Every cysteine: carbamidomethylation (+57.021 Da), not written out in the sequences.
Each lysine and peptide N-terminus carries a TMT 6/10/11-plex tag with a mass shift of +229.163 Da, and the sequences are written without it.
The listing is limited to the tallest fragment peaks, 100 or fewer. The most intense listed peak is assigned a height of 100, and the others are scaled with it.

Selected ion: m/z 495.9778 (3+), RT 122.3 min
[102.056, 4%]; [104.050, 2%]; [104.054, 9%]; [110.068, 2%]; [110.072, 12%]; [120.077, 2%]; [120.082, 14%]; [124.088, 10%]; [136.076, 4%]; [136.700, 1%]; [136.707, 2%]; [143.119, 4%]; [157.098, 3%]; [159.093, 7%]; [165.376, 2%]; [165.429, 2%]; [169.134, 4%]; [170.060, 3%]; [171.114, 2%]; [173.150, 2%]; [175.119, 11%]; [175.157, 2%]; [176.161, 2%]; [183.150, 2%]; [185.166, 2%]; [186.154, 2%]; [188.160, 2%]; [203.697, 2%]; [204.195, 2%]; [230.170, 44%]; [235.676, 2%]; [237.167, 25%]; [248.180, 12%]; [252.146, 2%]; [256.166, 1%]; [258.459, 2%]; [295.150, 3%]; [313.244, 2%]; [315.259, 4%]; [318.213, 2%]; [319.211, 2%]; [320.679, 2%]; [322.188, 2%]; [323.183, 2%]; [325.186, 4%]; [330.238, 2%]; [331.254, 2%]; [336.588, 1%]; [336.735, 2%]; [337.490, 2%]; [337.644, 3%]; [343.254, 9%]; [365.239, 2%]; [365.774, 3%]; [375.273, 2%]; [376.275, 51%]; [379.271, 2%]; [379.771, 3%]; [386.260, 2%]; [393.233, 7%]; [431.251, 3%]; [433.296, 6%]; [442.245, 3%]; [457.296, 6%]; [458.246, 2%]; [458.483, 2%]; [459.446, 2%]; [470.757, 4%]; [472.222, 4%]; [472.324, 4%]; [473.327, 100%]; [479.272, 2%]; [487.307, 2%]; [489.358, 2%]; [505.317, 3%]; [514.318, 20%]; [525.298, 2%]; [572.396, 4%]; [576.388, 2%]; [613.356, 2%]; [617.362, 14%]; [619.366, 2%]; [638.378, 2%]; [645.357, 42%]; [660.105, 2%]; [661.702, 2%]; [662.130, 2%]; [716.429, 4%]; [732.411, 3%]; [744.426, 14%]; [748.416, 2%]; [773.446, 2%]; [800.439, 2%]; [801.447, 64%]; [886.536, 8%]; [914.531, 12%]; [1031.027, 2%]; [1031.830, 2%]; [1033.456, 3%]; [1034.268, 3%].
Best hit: INGMVGLVPK
Probability correct: 99%
Precursor mass error: -2.6 ppm | Intensity explained: 65% | Cleavages seen: 9 of 9 | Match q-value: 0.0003 | From protein: SH2/SH3 adapter protein Nck1 (Nck1, Q99M51) | Position in protein: 235-244 | Observed mass: 1484.912 Da | Residues whose order the peaks leave open: none
Fragment ions:
376.275	y1+
473.327	y2+
237.167	y2++
572.396	y3+
343.254	b1+
457.296	b2+
514.318	b3+
645.357	b4+
744.426	b5+
801.447	b6+
914.531	b7+
315.259	a1+
617.362	a4+
716.429	a5+
886.536	a7+
143.119	int GL-CO
157.098	int VG
171.114	int GL
104.054	imm(M)
230.170	tag ion

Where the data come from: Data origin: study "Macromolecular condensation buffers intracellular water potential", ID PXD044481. The material is from Mus musculus. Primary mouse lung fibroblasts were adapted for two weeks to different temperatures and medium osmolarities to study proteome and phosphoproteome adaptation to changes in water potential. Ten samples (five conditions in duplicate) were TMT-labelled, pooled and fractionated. The sample: material: primary lung fibroblasts; tmt channels: control, hypoosmotic, hyperosmotic, low temperature, high temperature (duplicates) mixed in one run. The sample was digested using trypsin. The fragmentation method was HCD, and the measurements were made on Q Exactive.